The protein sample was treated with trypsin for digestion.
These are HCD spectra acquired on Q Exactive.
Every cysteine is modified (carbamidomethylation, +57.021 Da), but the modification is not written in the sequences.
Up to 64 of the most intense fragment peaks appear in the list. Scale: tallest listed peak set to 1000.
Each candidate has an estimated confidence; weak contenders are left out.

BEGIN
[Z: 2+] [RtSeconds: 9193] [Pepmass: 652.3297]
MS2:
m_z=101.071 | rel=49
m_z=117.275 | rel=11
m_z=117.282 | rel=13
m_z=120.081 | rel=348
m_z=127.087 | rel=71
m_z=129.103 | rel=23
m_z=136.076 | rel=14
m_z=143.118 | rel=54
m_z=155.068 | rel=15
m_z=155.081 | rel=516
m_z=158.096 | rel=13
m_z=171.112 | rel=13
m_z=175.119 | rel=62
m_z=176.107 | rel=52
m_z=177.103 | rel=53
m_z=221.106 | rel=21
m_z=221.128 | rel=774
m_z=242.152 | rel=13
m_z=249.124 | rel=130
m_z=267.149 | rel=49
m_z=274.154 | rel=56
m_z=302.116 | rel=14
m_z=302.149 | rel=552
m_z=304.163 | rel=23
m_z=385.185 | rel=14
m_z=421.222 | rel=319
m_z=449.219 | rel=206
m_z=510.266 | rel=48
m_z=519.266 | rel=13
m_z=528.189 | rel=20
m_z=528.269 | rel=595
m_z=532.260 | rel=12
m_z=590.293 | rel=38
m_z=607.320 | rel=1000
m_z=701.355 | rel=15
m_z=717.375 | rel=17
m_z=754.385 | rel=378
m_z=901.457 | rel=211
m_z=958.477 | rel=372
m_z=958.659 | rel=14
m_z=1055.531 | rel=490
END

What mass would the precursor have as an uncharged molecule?
Neutral mass: 1302.645 Da; formula: (m/z − 1.00728) × 2.

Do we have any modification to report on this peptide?
No modification to report.

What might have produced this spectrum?
#1 TFPGFFPSTFR (confident, 99%)

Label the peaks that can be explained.
175.119 is y1; 510.266 is y4; 607.320 is y5; 304.163 is y5 2+; 754.385 is y6; 901.457 is y7; 958.477 is y8; 1055.531 is y9; 528.269 is y9 2+; 249.124 is b2; 590.293 is y5-NH3; 519.266 is y9-H2O 2+; 385.185 is b4-H2O; 532.260 is b5-H2O; 221.128 is a2; 127.087 is int. PG-CO; 155.081 is int. PG; 302.149 is int. FPG; 449.219 is int. FPGF; 120.081 is imm. F

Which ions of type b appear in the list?
b2.

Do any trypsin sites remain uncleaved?
Zero.

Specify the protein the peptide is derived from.
Fibrinogen A-alpha-chain (Q28495), residues 385 to 395; number of other genes with the same peptide: 1.

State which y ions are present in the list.
y1, y4, y5, y6, y7, y8 and y9.